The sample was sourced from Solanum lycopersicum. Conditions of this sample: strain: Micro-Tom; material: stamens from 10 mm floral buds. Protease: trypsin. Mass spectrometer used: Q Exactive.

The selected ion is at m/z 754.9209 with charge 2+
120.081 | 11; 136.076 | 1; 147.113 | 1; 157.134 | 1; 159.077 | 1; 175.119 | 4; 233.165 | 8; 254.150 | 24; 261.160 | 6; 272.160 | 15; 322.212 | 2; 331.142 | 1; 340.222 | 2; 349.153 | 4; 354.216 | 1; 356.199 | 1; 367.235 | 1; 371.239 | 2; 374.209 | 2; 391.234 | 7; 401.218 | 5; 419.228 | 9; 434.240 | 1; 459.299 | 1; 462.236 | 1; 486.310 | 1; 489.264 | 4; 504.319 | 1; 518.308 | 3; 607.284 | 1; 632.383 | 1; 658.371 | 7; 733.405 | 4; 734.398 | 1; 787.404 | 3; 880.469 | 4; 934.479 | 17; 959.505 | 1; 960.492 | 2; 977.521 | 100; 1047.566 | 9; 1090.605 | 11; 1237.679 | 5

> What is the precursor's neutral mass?
In daltons, 1507.827, from (m/z − 1.00728) × 2.

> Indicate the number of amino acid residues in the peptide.
13 residues in total.

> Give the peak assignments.
ion	m/z
immonium F	120.08
b2	159.08
y1	175.12
int LF-CO	233.17
b3-H2O	254.15
int LF	261.16
b3	272.16
y3-NH3	354.22
y3	371.24
a4	391.23
b4-H2O	401.22
b4	419.23
y8²⁺	489.26
y4	518.31
int PFSQF	607.28
y6	733.41
y7	880.47
y8-H2O	959.51
y8-NH3	960.49
y8	977.52
y9	1090.61
y10	1237.68

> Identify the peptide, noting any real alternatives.
GTLFIPFSQFPVR
Confidence: 0.90